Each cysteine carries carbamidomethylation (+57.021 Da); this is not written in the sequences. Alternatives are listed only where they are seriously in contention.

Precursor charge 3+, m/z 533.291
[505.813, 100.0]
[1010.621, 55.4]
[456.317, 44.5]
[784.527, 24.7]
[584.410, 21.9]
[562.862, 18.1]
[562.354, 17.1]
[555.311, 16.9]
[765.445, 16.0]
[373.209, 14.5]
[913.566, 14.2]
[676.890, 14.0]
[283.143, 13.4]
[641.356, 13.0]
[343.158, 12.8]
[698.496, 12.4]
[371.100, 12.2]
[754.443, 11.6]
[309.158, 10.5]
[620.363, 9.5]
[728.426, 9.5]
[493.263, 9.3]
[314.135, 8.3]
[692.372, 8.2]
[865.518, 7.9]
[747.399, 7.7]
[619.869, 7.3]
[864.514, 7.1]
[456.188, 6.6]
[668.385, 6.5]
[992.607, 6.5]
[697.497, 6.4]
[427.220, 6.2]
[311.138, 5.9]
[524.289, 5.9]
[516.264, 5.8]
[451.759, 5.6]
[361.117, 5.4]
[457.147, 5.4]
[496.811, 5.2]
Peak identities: 314.135 (internal-PES) | 343.158 (internal-NDL) | 361.117 (internal-MND) | 427.220 (internal-LPES) | 456.317 (y_4) | 457.147 (b_4-H2O) | 496.811 (y_9-H2O++) | 505.813 (y_9++) | 555.311 (internal-PESIK) | 562.354 (y_10++) | 584.410 (y_5) | 619.869 (y_11++) | 676.890 (y_12++) | 697.497 (y_6) | 784.527 (y_7) | 913.566 (y_8) | 992.607 (y_9-H2O) | 1010.621 (y_9)
Interpretation: NMNDLPESIKPIVK
Posterior probability: 0.70
Other candidates: NMNDLPESLKPIVK, 0.25
Measured neutral mass: 1596.851 Da

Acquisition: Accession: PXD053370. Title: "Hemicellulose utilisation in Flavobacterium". The sample comes from Flavobacterium sp. F52. Cultures harvested at mid-late growth, lysed by boiling in LDS buffer, single SDS-PAGE gel band excised, reduced/alkylated, trypsin digested; nanoLC-ESI-MS/MS on Orbitrap Fusion, 60 min gradient, 25 cm column; MaxQuant LFQ. Protein cleavage by trypsin. Spectra were acquired on Orbitrap Fusion.